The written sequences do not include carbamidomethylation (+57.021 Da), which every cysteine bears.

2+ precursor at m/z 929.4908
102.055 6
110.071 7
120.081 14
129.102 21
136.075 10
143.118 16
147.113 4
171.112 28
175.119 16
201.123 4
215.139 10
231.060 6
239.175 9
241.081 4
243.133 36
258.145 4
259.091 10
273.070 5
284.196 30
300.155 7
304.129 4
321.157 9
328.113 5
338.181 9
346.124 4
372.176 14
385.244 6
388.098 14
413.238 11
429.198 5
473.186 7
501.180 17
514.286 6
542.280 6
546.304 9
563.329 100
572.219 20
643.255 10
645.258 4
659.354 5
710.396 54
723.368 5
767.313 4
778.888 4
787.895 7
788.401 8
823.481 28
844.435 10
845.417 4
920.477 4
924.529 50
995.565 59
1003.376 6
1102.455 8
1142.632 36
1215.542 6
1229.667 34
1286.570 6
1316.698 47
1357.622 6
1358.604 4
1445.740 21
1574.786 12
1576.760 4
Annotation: y1 +R 175.119, y2 +Y 338.181, y4 +PK 563.329, y5 +F 710.396, y6 +L 823.481, y7 +T 924.529, y8 +A 995.565, y9 +F 1142.632, y10 +S 1229.667, y11 +S 1316.698, y12 +E 1445.740, y12(2+) 723.368, y13 +E 1574.786, y13(2+) 787.895, y14(2+) +L 844.435, b2 +GL 171.112, b3 +L 284.196, b4 +E 413.238, b5 +E 542.280, y2-NH3 321.157, y4-NH3 546.304, y13-H2O(2+) 778.888, a2 143.118, a4 385.244, a5 514.286, prec-H2O(2+) 920.477, internal-TL 215.139, internal-EE-H2O 241.081, internal-LE 243.133, internal-EE 259.091, internal-EES-H2O 328.113, internal-EES 346.124, internal-LEE 372.176, immonium E 102.055, immonium F 120.081, immonium Y 136.075, y13(2+) iso1 788.401
Leading candidate: GLLEESSFATLFPKYR (very strong)
Mods: none
Formula: C87H132N20O25
Theoretical neutral mass: 1856.9672 Da
Mass error: -0.1 ppm
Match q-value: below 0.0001
Observed mass: 1856.967 Da

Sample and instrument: Species of origin: Homo sapiens. Peptides were generated by digestion with trypsin. The measurements used Orbitrap Exploris 240 as the mass spectrometer and HCD for fragmentation.